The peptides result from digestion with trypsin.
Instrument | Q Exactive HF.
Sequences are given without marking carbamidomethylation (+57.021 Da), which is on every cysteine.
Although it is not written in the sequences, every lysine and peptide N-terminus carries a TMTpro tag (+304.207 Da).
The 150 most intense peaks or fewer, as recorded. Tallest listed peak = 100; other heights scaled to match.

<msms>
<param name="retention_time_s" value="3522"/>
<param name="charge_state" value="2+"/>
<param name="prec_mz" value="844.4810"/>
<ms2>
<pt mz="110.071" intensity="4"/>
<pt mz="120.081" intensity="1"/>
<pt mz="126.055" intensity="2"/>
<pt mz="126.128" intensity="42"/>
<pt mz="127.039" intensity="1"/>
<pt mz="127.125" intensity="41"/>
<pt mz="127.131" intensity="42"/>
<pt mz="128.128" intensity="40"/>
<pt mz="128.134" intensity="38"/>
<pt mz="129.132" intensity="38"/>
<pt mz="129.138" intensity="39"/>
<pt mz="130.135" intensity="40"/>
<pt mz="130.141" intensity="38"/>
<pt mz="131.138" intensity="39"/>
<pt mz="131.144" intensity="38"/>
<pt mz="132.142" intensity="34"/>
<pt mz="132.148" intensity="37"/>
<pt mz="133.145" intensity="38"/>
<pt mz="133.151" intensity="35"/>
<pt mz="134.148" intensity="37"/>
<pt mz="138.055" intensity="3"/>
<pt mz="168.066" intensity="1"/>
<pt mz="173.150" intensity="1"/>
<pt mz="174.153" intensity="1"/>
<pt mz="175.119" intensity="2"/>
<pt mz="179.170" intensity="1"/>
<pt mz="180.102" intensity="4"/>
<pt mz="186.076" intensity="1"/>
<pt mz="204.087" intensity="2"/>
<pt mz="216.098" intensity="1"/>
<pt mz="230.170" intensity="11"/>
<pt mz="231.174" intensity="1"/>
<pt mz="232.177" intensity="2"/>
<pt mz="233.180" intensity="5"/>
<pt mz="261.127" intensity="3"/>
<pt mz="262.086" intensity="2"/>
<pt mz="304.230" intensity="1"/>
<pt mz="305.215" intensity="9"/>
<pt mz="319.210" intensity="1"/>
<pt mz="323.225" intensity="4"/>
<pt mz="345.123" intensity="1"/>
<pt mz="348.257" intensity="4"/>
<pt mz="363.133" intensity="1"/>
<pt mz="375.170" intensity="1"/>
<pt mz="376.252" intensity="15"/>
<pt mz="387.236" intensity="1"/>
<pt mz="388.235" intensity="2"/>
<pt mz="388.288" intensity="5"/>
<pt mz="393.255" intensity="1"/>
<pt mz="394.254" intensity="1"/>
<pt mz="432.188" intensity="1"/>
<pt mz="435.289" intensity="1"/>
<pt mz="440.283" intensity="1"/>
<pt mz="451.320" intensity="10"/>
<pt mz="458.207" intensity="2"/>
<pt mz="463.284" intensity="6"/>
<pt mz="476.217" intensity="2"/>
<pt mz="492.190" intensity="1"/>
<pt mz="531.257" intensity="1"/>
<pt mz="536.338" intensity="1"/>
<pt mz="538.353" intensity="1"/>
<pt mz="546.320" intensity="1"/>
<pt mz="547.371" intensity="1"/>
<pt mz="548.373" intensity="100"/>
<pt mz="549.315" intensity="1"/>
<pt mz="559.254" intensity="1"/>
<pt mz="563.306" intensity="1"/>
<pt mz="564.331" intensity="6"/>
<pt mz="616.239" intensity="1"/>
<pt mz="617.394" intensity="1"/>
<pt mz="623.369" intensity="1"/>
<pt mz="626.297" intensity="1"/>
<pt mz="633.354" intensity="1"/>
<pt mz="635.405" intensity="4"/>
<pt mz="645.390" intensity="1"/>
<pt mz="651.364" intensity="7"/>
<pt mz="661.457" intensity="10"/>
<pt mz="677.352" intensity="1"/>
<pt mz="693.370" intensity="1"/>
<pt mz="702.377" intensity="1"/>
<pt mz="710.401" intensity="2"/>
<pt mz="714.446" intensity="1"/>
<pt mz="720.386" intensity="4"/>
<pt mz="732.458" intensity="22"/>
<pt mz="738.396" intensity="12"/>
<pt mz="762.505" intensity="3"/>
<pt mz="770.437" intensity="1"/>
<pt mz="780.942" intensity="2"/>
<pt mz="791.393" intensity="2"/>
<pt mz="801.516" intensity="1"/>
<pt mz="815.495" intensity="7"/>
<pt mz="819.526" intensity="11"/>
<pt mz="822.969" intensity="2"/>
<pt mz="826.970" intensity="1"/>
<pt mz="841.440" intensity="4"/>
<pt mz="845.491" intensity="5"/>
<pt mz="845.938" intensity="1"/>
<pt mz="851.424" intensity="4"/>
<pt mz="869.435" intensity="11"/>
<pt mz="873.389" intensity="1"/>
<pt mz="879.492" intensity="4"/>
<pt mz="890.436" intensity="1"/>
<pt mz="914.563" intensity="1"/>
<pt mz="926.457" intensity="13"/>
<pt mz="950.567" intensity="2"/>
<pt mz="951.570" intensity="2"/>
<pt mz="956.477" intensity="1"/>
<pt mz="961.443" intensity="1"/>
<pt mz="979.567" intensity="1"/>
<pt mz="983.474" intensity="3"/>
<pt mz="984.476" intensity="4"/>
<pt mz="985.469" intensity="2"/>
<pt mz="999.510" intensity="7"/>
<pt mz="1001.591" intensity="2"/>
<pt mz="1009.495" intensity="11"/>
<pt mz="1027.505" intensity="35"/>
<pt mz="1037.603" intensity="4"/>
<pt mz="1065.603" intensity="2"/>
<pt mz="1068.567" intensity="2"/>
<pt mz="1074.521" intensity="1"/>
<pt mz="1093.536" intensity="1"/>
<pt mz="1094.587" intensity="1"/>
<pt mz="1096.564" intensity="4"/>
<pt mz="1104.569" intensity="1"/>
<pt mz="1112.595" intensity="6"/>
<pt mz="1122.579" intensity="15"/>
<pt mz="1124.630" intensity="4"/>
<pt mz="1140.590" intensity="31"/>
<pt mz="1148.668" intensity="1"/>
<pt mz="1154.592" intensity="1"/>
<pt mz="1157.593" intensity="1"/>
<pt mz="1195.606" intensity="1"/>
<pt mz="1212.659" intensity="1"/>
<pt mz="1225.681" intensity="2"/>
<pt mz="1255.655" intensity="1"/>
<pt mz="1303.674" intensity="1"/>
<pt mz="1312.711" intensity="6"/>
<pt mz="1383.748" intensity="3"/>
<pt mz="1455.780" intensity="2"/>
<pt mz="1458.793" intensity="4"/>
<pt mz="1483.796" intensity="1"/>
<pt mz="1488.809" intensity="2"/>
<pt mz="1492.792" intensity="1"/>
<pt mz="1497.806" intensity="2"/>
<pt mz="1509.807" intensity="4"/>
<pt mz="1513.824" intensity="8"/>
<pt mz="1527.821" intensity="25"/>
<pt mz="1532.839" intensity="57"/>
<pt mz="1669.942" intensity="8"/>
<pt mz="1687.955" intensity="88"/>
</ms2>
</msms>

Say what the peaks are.
548.373 (y2), 1687.955 (p), 127.131 (tag reporter), 126.128 (tag reporter), 127.125 (tag reporter), 128.128 (tag reporter), 130.135 (tag reporter), 131.138 (tag reporter), 129.138 (tag reporter), 129.132 (tag reporter), 128.134 (tag reporter), 131.144 (tag reporter), 130.141 (tag reporter), 133.145 (tag reporter), 132.148 (tag reporter), 134.148 (tag reporter), 1027.505 (b8), 133.151 (tag reporter), 132.142 (tag reporter), 1140.590 (b9), 1122.579 (b9-H2O), 376.252 (b1), 926.457 (b7), 738.396 (b5), 1009.495 (b8-H2O), 819.526 (y5), 869.435 (b6), 661.457 (y3), 451.320 (y1), 305.215 (intact tag), 651.364 (b4), 999.510 (a8), 463.284 (b2), 1312.711 (y10), 564.331 (b3), 1112.595 (a9), 1124.630 (y8), 348.257 (a1), 841.440 (a6), 1037.603 (y7), 720.386 (b5-H2O), 851.424 (b6-H2O), 762.505 (y4), 951.570 (y6 isotope), 950.567 (y6), 1225.681 (y9), 710.401 (a5), 546.320 (b3-H2O), 363.133 (internal-SSMG), 633.354 (b4-H2O), 536.338 (a3), 435.289 (a2), 623.369 (a4), 801.516 (y5-H2O)

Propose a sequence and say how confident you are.
ASTSSMGTLPK
Conf.: 0.99